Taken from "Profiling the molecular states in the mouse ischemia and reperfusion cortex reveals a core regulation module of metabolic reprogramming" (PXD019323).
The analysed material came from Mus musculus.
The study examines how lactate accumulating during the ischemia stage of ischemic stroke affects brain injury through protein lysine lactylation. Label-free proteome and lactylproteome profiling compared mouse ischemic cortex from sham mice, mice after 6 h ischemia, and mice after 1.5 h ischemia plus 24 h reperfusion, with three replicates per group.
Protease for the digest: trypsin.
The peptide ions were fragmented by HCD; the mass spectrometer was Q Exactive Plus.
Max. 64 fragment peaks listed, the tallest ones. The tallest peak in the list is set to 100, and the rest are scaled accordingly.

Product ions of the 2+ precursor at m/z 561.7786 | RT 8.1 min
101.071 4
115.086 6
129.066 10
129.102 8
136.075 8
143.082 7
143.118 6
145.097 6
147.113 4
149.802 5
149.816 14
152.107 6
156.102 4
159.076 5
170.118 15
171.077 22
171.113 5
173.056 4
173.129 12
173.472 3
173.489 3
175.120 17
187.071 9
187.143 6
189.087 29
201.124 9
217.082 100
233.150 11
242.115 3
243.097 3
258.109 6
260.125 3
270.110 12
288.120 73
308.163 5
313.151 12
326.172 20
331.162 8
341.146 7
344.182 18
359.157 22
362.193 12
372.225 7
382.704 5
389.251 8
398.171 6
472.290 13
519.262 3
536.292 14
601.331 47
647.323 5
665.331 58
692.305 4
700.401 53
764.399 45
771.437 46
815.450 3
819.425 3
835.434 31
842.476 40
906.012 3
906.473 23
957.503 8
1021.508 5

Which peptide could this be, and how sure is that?
TDAAVEM(+15.99)K(+86.04)R (prob. 0.90)

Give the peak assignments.
m/z 175.120: y1
m/z 389.251: y2
m/z 536.292: y3
m/z 665.331: y4
m/z 764.399: y5
m/z 382.704: y5++
m/z 835.434: y6
m/z 906.473: y7
m/z 1021.508: y8
m/z 217.082: b2
m/z 288.120: b3
m/z 359.157: b4
m/z 372.225: y2-NH3
m/z 472.290: y3-CH4SO
m/z 519.262: y3-NH3
m/z 601.331: y4-CH4SO
m/z 647.323: y4-H2O
m/z 700.401: y5-CH4SO
m/z 771.437: y6-CH4SO
m/z 842.476: y7-CH4SO
m/z 957.503: y8-CH4SO
m/z 270.110: b3-H2O
m/z 341.146: b4-H2O
m/z 189.087: a2
m/z 260.125: a3
m/z 331.162: a4
m/z 115.086: int AA-CO
m/z 143.082: int AA
m/z 143.118: int AV-CO
m/z 159.076: int DA-CO
m/z 171.113: int AV
m/z 187.071: int DA
m/z 258.109: int DAA